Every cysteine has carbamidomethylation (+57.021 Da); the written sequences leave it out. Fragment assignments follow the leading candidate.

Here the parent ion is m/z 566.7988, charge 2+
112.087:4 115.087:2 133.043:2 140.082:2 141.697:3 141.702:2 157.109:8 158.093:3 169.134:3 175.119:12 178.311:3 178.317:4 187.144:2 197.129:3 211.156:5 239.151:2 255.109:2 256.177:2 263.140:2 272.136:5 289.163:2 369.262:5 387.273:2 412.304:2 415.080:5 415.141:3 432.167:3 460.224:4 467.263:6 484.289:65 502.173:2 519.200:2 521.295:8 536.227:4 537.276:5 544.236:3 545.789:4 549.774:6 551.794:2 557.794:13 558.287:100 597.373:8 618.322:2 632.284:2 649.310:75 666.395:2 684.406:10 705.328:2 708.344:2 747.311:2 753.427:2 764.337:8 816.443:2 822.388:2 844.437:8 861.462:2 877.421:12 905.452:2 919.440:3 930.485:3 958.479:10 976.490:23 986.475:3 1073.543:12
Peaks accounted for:
ion	m/z
R-NH3 immonium	112.087
C(cam) immonium	133.043
y1-H2O+	157.109
y1-NH3+	158.093
y1+	175.119
b2-NH3+	239.151
b2+	256.177
y2-NH3+	272.136
y2+	289.163
b3+	369.262
y3-NH3+	432.167
b4-NH3+	467.263
b4+	484.289
y4-NH3+	519.200
y4+	536.227
parent-H2O++	557.794
parent-NH3++	558.287
b5+	597.373
y5-NH3+	632.284
y5+	649.310
b6-H2O+	666.395
b6+	684.406
y6-NH3+	747.311
y6+	764.337
a7+	816.443
b7+	844.437
y7+	877.421
a8+	930.485
b8+	958.479
y8+	976.490
Ranked matches:
1. RVLDLSCNR, 99%
Mods: only the fixed ones
Chemical formula: C45H81N17O15S
Calculated monoisotopic mass: 1131.5819 Da
Error: +1.0 ppm
Explained intensity: 79%
Bonds covered: 8 of 8
Species: Homo sapiens
Residues the ladder does not order: none

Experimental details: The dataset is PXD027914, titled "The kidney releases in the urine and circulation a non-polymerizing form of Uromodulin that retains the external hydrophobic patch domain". organism=Homo sapiens. Sample details: method: Orbitrap Fusion Lumos, trypsin digest, EThcD. The digest was prepared with trypsin. Fragmentation used: HCD.